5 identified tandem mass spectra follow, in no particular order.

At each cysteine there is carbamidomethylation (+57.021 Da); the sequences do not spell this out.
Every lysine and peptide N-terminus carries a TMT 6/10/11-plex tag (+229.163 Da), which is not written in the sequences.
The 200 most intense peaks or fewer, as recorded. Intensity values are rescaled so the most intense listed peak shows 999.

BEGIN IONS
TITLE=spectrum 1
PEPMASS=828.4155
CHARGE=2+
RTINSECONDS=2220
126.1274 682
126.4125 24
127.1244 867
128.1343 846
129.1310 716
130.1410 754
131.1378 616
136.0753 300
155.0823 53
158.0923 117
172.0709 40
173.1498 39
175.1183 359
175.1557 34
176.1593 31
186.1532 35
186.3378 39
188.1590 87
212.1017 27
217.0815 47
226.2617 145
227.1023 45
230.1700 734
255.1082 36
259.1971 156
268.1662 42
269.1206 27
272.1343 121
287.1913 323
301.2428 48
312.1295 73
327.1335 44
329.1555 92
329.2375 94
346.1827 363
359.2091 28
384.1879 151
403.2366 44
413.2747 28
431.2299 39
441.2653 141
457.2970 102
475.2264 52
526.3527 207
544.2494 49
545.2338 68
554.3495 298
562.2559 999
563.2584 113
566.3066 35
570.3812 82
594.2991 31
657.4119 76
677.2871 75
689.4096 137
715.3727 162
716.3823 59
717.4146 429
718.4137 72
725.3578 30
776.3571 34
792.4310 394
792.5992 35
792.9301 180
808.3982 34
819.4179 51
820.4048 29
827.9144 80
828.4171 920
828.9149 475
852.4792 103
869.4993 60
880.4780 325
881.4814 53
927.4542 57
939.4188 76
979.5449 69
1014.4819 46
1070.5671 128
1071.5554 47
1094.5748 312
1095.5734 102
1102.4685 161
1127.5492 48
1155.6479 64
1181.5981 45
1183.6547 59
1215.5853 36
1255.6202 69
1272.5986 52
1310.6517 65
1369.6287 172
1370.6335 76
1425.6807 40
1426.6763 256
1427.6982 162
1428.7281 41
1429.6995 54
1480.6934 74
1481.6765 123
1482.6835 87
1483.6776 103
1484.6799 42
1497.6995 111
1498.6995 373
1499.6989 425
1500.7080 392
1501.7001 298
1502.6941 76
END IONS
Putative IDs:
1. GPGLYYVDSEGNR | 0.99
Modified residues: only the fixed ones
Error: +0.6 ppm
What each peak is: y5 562.2559 | parent(2+) 828.4171 | reporter 127.1244 | reporter 128.1343 | reporter 130.1410 | tag ion 230.1700 | reporter 129.1310 | reporter 126.1274 | reporter 131.1378 | parent(2+) iso1 828.9149 | b5 717.4146 | y3 346.1827 | y1 175.1183 | b6 880.4780 | b1 287.1913 | b8 1094.5748 | Imm-Y 136.0753 | b4 554.3495 | a4 526.3527 | y12 1369.6287 | y9 1102.4685 | a1 259.1971 | b3 441.2653 | y2-17 272.1343 | y1-17 158.0923 | y5 iso1 563.2584 | a6 852.4792 | b8 iso1 1095.5734 | y3-17 329.1555 | y12 iso1 1370.6335 | y8 939.4188 | y6 677.2871 | b5 iso1 718.4137 | b7 979.5449 | y5-17 545.2338 | b10 1310.6517 | b6 iso1 881.4814 | int. PG 155.0823 | y4 475.2264 | y11 1272.5986 | parent-18(2+) 819.4179 | y5-18 544.2494 | int. SE 217.0815 | b9 1181.5981 | int. YY 327.1335 | int. PGL 268.1662 | int. GN 172.0709 | int. PGLY 431.2299 | y7 776.3571 | a3 413.2747

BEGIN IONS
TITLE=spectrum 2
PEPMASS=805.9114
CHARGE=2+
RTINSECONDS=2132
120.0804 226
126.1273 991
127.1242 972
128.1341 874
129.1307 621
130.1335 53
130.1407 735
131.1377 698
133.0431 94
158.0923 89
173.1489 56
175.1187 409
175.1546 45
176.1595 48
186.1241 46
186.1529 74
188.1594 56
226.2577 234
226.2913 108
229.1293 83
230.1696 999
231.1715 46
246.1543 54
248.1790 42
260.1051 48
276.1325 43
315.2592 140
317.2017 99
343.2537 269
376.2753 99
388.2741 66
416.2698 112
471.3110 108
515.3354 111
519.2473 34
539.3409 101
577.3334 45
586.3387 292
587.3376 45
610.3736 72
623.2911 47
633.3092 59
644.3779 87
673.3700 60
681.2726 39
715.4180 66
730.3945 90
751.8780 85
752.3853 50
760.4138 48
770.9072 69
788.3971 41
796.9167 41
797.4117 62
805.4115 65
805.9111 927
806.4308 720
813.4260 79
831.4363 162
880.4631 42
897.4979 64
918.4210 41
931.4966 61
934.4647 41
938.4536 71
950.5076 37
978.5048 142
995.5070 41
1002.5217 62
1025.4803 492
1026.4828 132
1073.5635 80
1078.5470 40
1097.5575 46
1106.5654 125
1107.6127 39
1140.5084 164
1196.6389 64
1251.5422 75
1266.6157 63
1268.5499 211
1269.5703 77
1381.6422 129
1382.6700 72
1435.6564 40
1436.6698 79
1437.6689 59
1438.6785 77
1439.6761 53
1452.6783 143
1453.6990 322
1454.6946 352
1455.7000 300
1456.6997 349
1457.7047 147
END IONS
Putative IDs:
1. LQDSGTFQCVAR | 0.99
Modified residues: only the fixed ones
Error: -0.2 ppm
What each peak is: tag ion 230.1696 | reporter 126.1273 | reporter 127.1242 | parent(2+) 805.9111 | reporter 128.1341 | reporter 130.1407 | reporter 131.1377 | reporter 129.1307 | y9 1025.4803 | y1 175.1187 | b3 586.3387 | b1 343.2537 | Imm-F 120.0804 | y10 1140.5084 | b6 831.4363 | b7 978.5048 | a1 315.2592 | y9 iso1 1026.4828 | b8 1106.5654 | b2 471.3110 | Imm-C(cam) 133.0431 | b5 730.3945 | y1-17 158.0923 | y2-17 229.1293 | b6-18 813.4260 | y11-17 1251.5422 | y8 938.4536 | b4 673.3700 | y5 633.3092 | y2 246.1543 | reporter 130.1335 | tag ion iso1 231.1715 | b3 iso1 587.3376 | a7 950.5076

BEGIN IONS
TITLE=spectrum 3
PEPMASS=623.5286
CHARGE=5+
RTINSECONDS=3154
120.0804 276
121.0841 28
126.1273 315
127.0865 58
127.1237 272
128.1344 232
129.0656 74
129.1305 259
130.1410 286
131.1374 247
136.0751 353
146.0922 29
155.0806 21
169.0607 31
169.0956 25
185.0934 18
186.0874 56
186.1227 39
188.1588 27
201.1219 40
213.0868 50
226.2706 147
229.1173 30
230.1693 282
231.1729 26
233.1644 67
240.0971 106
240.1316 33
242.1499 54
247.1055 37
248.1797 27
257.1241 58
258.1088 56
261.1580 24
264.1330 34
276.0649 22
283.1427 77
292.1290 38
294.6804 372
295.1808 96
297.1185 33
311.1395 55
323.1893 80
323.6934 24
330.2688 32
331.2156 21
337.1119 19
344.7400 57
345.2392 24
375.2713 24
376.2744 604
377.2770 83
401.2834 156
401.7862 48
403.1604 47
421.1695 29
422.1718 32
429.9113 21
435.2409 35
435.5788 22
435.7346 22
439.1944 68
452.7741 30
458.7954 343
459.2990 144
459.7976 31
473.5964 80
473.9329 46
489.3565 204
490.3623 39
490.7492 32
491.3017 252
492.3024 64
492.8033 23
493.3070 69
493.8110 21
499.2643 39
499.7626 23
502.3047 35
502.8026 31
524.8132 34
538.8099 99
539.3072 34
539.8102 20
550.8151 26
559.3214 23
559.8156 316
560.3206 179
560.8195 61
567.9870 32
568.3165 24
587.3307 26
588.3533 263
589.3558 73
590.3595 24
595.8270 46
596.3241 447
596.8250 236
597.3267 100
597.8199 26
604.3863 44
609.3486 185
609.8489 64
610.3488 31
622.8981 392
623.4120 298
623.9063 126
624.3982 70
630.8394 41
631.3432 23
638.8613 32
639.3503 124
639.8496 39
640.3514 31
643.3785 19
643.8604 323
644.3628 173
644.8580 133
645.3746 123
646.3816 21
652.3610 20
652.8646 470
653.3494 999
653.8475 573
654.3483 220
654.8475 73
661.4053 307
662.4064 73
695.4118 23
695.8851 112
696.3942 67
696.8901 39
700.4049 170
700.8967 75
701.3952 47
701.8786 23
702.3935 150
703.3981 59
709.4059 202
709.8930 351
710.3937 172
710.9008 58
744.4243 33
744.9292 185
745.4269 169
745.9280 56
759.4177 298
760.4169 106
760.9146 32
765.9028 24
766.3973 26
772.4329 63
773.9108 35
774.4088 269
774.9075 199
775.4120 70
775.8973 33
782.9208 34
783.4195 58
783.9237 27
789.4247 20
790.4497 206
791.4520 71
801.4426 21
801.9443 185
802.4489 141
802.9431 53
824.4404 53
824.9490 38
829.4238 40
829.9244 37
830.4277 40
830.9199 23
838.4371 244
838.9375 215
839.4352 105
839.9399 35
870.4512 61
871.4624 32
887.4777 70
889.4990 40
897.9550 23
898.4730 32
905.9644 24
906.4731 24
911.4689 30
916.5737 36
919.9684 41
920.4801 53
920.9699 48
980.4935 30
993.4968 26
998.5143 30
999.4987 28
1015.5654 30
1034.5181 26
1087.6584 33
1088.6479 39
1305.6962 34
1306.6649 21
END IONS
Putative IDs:
1. TKIDCDNLEQYFIQQGGGPDK | 0.99
Modified residues: only the fixed ones
Error: -1.3 ppm
What each peak is: b7(2+) 653.3494 | y1 376.2744 | b7(2+) iso1 653.8475 | b6(2+) 596.3241 | y3(2+) 294.6804 | Imm-Y 136.0751 | b8(2+) 709.8930 | b4(2+) 458.7954 | reporter 126.1273 | y6 759.4177 | reporter 130.1410 | tag ion 230.1693 | Imm-F 120.0804 | reporter 127.1237 | b9(2+) 774.4088 | y3 588.3533 | reporter 129.1305 | y2 491.3017 | reporter 131.1374 | b10(2+) 838.4371 | b6(2+) iso1 596.8250 | reporter 128.1344 | b7(2+) iso2 654.3483 | b10(2+) iso1 838.9375 | b9(2+) iso1 774.9075 | b8(2+) iso1 710.3937 | b3(2+) 401.2834 | y5 702.3935 | b4(2+) iso1 459.2990 | y4 645.3746 | y6 iso1 760.4169 | int. EQ-18 240.0971 | b10(2+) iso2 839.4352 | b6(2+) iso2 597.3267 | b5(2+) 538.8099 | y3(2+) iso1 295.1808 | y1 iso1 377.2770 | y4(2+) 323.1893 | int. YF-28 283.1427 | y3 iso1 589.3558 | b7(2+) iso3 654.8475 | b9(2+) iso2 775.4120 | y7 887.4777 | int. QYF 439.1944 | int. FI-28 233.1644 | y2 iso1 492.3024 | y7-17 870.4512 | y5 iso1 703.3981 | int. GP-28 127.0865 | int. QQ 257.1241 | b8(2+) iso2 710.9008 | b2(2+) 344.7400 | int. EQ 258.1088 | int. QG 186.0874 | int. YF 311.1395 | int. IQ 242.1499 | int. PD 213.0868 | b3(2+) iso1 401.7862 | int. EQY-18 403.1604 | b11(2+) 919.9684 | b10-18(2+) 829.4238 | b10-18(2+) iso2 830.4277 | int. ID-28 201.1219 | y8-18(2+) 499.2643 | int. QY 292.1290 | b10-18(2+) iso1 829.9244 | b10(2+) iso3 839.9399 | y7-18(2+) 435.2409 | int. QY-28 264.1330 | b5(2+) iso1 539.3072 | y7-17 iso1 871.4624 | b4(2+) iso2 459.7976 | int. ID 229.1173 | y8-17 998.5143 | int. EQY 421.1695 | Imm-F iso1 121.0841 | b12(2+) 993.4968 | tag ion iso1 231.1729 | y3 iso2 590.3595 | b2(2+) iso1 345.2392 | int. FI 261.1580 | y4(2+) iso1 323.6934 | y8-18(2+) iso1 499.7626 | int. DC 276.0649 | b1 331.2156 | int. GP 155.0806 | y4 iso1 646.3816 | b5(2+) iso2 539.8102 | int. PD-28 185.0934

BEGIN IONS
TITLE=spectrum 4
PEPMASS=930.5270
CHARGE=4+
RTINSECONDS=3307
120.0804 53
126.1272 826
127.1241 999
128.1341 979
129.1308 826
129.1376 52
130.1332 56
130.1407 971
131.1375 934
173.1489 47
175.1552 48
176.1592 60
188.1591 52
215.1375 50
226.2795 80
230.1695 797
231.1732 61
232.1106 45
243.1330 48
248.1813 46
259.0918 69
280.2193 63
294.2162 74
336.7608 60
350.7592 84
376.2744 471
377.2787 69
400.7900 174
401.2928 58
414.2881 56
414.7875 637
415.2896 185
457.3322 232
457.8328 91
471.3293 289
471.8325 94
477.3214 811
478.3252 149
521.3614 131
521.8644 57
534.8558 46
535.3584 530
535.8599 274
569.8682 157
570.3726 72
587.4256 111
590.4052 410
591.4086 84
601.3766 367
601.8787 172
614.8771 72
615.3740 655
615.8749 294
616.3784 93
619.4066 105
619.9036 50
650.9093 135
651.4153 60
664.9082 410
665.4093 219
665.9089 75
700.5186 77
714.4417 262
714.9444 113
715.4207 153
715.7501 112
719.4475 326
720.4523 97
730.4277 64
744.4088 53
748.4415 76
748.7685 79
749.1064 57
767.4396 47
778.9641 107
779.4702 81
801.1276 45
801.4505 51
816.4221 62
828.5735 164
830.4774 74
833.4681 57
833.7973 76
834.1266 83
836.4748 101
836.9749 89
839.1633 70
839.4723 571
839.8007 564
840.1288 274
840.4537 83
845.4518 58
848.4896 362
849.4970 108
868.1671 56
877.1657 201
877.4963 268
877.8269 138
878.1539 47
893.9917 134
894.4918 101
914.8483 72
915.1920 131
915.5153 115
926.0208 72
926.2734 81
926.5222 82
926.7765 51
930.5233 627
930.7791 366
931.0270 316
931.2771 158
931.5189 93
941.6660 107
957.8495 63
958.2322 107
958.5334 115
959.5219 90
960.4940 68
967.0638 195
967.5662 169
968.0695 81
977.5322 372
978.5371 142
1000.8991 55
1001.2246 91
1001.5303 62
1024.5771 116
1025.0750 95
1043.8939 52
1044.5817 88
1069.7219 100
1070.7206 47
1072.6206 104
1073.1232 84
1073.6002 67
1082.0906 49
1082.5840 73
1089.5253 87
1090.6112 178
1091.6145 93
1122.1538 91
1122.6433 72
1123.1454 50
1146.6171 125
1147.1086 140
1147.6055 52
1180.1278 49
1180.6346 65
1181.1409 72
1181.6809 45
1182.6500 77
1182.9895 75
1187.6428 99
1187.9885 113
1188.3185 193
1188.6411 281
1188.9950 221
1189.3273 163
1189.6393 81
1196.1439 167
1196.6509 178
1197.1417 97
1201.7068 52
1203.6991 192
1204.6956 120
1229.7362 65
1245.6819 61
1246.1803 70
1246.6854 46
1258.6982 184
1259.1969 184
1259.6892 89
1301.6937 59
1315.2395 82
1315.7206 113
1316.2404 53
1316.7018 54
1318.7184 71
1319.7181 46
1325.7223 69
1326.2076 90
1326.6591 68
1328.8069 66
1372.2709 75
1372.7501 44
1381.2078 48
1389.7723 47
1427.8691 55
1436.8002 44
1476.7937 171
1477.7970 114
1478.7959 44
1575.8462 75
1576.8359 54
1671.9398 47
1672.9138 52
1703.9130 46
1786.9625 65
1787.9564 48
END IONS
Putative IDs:
1. KLQIQCVVEDDKVGTDLLEEEITK | 0.99
Modified residues: only the fixed ones
Error: -2.6 ppm
What each peak is: reporter 127.1241 | reporter 128.1341 | reporter 130.1407 | reporter 131.1375 | reporter 126.1272 | reporter 129.1308 | y2 477.3214 | tag ion 230.1695 | b6(2+) 615.3740 | b3(2+) 414.7875 | parent(4+) 930.5233 | b16(3+) 839.4723 | b16(3+) iso1 839.8007 | b5(2+) 535.3584 | y1 376.2744 | b7(2+) 664.9082 | y3 590.4052 | y6 977.5322 | parent(4+) iso1 930.7791 | y5 848.4896 | y4 719.4475 | parent(4+) iso2 931.0270 | b6(2+) iso1 615.8749 | b4(2+) 471.3293 | b5(2+) iso1 535.8599 | b16(3+) iso2 840.1288 | b17(3+) iso1 877.4963 | b8(2+) 714.4417 | int. KV 457.3322 | b7(2+) iso1 665.4093 | b17(3+) 877.1657 | y13(2+) 967.0638 | y8 1203.6991 | b3(2+) iso1 415.2896 | b16(2+) 1258.6982 | b16(2+) iso1 1259.1969 | y17(2+) iso1 1196.6509 | y7 1090.6112 | y11 1476.7937 | y13(2+) iso1 967.5662 | y17(2+) 1196.1439 | b3 828.5735 | parent(4+) iso3 931.2771 | b12(3+) 715.4207 | y2 iso1 478.3252 | y6 iso1 978.5371 | y16(2+) iso1 1147.1086 | b17(3+) iso2 877.8269 | b11(2+) 893.9917 | y16(2+) 1146.6171 | y8 iso1 1204.6956 | y14(2+) 1024.5771 | y11 iso1 1477.7970 | b8(2+) iso1 714.9444 | b12(3+) iso1 715.7501 | b1 587.4256 | y5 iso1 849.4970 | b9(2+) 778.9641 | b12(2+) 1072.6206 | b11(2+) iso1 894.4918 | b10(2+) 836.4748 | b5 1069.7219 | y17-17(2+) 1187.6428 | y4 iso1 720.4523 | y14(2+) iso1 1025.0750 | b4(2+) iso1 471.8325 | b6(2+) iso2 616.3784 | y7 iso1 1091.6145 | b13(2+) 1122.1538 | y6-18 959.5219 | b10(2+) iso1 836.9749 | b16(2+) iso2 1259.6892 | b12(2+) iso1 1073.1232 | y3 iso1 591.4086 | b2(2+) 350.7592 | parent-17(4+) iso1 926.5222 | b17(2+) 1315.2395 | b9(2+) iso1 779.4702 | y13(2+) iso2 968.0695 | parent-17(4+) 926.2734 | b2 700.5186 | b13(3+) 748.4415 | b7(2+) iso2 665.9089 | y12 1575.8462 | b1(2+) 294.2162 | y5-18 830.4774 | y15(2+) iso1 1082.5840 | parent-18(4+) 926.0208 | b18(3+) 914.8483 | y9 1318.7184 | y18(2+) iso1 1246.1803 | int. EE 259.0918 | y1 iso1 377.2787 | y6-17 960.4940 | y7-17 1073.6002 | b7 1328.8069 | b6 1229.7362 | b11 1786.9625 | y18(2+) 1245.6819 | tag ion iso1 231.1732 | y9-17 1301.6937 | reporter 130.1332 | b8 1427.8691 | y19-18(2+) 1316.7018 | y12 iso1 1576.8359 | reporter 129.1376 | y16(2+) iso2 1147.6055 | b21(3+) 1043.8939 | parent-17(4+) iso2 926.7765 | int. IT 215.1375 | y15(2+) 1082.0906 | int. LE 243.1330 | y20-17(2+) 1381.2078 | b11 iso1 1787.9564 | b5 iso1 1070.7206 | b17(3+) iso3 878.1539 | b14(3+) 767.4396 | b10 1671.9398 | y18(2+) iso2 1246.6854 | y9 iso1 1319.7181 | b15(3+) 801.1276 | y11 iso2 1478.7959

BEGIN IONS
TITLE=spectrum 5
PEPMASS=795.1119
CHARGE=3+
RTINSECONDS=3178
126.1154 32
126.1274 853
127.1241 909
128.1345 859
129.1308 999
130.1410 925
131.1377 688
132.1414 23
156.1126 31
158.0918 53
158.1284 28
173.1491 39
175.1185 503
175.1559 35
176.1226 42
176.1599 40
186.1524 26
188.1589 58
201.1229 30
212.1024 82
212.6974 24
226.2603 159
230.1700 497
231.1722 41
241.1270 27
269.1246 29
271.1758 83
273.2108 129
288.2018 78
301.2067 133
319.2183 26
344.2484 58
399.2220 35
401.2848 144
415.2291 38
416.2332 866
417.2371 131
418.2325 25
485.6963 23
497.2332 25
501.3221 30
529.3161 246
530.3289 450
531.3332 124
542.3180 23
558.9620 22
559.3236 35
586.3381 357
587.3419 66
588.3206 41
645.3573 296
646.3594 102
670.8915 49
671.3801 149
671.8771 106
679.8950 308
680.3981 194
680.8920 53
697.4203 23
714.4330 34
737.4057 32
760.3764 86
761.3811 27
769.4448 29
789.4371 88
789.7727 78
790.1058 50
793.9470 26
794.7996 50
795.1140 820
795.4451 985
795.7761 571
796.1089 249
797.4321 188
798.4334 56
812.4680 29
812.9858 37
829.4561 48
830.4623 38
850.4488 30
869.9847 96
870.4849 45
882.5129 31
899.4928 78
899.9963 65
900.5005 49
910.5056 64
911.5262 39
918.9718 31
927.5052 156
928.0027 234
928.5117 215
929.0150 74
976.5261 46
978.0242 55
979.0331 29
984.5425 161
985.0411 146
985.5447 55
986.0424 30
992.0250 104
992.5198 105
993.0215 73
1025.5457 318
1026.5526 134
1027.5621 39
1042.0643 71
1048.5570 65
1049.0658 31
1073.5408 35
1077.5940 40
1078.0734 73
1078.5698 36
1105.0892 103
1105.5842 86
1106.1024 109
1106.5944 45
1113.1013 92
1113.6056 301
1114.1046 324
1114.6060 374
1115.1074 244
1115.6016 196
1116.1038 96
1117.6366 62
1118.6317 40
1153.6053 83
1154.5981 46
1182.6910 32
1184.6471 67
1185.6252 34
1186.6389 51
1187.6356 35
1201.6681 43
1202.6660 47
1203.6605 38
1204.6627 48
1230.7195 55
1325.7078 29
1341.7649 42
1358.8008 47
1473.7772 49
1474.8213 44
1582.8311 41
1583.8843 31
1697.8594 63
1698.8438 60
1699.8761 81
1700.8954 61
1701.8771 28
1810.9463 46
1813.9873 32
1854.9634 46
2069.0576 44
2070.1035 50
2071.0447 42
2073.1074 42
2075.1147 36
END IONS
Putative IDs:
1. ADIGPNLDQLKDDEILR | 0.99
Modified residues: only the fixed ones
Error: -0.9 ppm
What each peak is: reporter 129.1308 | parent(3+) iso1 795.4451 | reporter 130.1410 | reporter 127.1241 | b2 416.2332 | reporter 128.1345 | reporter 126.1274 | parent(3+) 795.1140 | reporter 131.1377 | parent(3+) iso2 795.7761 | y1 175.1185 | tag ion 230.1700 | y4 530.3289 | b4 586.3381 | b8 1025.5457 | y9(2+) 679.8950 | y5 645.3573 | parent(3+) iso3 796.1089 | b3 529.3161 | y14(2+) 928.0027 | y14(2+) iso1 928.5117 | y9(2+) iso1 680.3981 | b6 797.4321 | y15(2+) 984.5425 | b13(2+) 927.5052 | y9-17(2+) 671.3801 | y15(2+) iso1 985.0411 | y3 401.2848 | b8 iso1 1026.5526 | b1 301.2067 | b2 iso1 417.2371 | a1 273.2108 | y4 iso1 531.3332 | y9-17(2+) iso1 671.8771 | b14(2+) iso1 992.5198 | b14(2+) 992.0250 | b16(2+) 1105.0892 | y5 iso1 646.3594 | b12(2+) 869.9847 | parent-17(3+) 789.4371 | b16(2+) iso1 1105.5842 | y6 760.3764 | b9 1153.6053 | y2-17 271.1758 | int. PN 212.1024 | parent-17(3+) iso1 789.7727 | y2 288.2018 | y13(2+) 899.4928 | y14(2+) iso2 929.0150 | b14(2+) iso2 993.0215 | y16(2+) 1042.0643 | b4 iso1 587.3419 | y13(2+) iso1 899.9963 | b15(2+) 1048.5570 | b7 910.5056 | y7 1117.6366 | b6 iso1 798.4334 | y15(2+) iso2 985.5447 | y8 1230.7195 | y1-17 158.0918 | parent-17(3+) iso2 790.1058 | y13(2+) iso2 900.5005 | y9-18(2+) 670.8915 | y9 1358.8008 | b12(2+) iso1 870.4849 | y1 iso1 176.1226 | y9-17 1341.7649 | tag ion iso1 231.1722 | int. KDD 588.3206 | y7 iso1 1118.6317 | b8 iso2 1027.5621 | y7(2+) 559.3236 | int. DQLK 714.4330 | reporter 126.1154 | y10(2+) 737.4057 | b13-17(2+) 918.9718 | b15(2+) iso1 1049.0658 | y15(2+) iso3 986.0424 | a3 501.3221 | b11(2+) 812.4680 | int. GPN 269.1246 | y6 iso1 761.3811 | reporter iso1 132.1414

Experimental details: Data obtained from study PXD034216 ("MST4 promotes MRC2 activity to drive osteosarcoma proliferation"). This one is from Homo sapiens. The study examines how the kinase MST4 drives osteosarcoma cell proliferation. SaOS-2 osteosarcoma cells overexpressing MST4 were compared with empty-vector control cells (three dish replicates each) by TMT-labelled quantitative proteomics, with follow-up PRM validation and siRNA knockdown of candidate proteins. Digest: trypsin. Instrument and fragmentation method: Orbitrap Fusion, HCD.